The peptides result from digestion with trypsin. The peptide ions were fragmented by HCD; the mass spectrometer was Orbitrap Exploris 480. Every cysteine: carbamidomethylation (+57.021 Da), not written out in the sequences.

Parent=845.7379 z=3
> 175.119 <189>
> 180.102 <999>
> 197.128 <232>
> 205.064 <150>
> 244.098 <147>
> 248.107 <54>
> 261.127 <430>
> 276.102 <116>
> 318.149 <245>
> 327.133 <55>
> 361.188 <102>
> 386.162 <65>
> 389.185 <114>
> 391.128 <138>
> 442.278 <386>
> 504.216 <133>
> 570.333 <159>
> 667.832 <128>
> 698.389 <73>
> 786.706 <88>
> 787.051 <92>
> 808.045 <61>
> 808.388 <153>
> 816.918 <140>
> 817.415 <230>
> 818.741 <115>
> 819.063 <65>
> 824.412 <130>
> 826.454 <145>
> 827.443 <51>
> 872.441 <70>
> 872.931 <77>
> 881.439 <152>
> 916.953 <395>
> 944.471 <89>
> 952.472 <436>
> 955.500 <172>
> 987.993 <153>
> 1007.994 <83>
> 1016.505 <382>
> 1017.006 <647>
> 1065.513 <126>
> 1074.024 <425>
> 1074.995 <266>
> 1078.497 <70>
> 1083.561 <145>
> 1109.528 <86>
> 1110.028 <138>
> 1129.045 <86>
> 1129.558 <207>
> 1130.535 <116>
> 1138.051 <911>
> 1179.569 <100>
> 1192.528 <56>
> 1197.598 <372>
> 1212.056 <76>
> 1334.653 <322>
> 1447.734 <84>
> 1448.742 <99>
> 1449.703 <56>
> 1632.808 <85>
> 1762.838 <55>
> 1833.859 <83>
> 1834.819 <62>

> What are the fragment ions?
175.12 y1 +R; 442.28 y4 +PAV; 570.33 y5 +Q; 698.39 y6 +Q; 826.45 y7 +Q; 955.50 y8 +E; 1083.56 y9 +Q; 1197.60 y10 +N; 1334.65 y11 +H; 667.83 y11²⁺; 1447.73 y12 +L; 1632.81 y14 +GQ; 816.92 y14²⁺; 881.44 y15²⁺ +E; 916.95 y16²⁺ +A; 952.47 y17²⁺ +A; 987.99 y18²⁺ +A; 1016.51 y19²⁺ +G; 1074.02 y20²⁺ +D; 1109.53 y21²⁺ +A; 1138.05 y22²⁺ +G; 808.05 y23³⁺ +M(ox); 261.13 b2 +IM(ox); 318.15 b3 +G; 389.19 b4 +A; 504.22 b5 +D; 1179.57 y10-H2O; 808.39 y14-NH3²⁺; 872.44 y15-H2O²⁺; 872.93 y15-NH3²⁺; 1007.99 y19-NH3²⁺; 1065.51 y20-NH3²⁺; 1129.05 y22-H2O²⁺; 197.13 b2-CH4SO; 361.19 a4; 824.41 prec-CH4SO³⁺; 205.06 internal M(ox)G; 276.10 internal M(ox)GA; 391.13 internal M(ox)GAD; 817.42 y14²⁺ isotope; 1017.01 y19²⁺ isotope; 1110.03 y21²⁺ isotope; 1448.74 y12 isotope

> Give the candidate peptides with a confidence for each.
IM(ox)GADGAAAEGQLHNQEQQQPAVR
Probability correct: 0.99